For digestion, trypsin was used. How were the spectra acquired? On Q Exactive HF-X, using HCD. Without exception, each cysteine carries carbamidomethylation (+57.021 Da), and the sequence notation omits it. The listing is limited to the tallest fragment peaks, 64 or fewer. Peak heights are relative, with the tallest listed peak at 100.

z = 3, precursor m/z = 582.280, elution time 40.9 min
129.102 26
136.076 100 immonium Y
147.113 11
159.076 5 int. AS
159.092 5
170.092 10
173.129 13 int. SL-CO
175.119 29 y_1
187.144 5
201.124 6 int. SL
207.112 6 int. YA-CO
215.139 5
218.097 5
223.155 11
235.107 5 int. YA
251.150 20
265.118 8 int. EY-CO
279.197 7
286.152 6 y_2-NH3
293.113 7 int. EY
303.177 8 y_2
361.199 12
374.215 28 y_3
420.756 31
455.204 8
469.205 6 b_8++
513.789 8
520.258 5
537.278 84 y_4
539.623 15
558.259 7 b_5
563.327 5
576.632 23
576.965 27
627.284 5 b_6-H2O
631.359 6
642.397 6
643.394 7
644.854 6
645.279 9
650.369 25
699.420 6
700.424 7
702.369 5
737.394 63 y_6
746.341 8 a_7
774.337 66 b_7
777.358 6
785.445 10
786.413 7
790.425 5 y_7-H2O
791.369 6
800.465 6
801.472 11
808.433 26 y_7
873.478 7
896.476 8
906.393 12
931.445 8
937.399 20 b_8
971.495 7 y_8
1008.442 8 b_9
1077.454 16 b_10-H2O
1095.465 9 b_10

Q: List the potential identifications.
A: SQRDASEYASLYAQR
Est. probability: 99%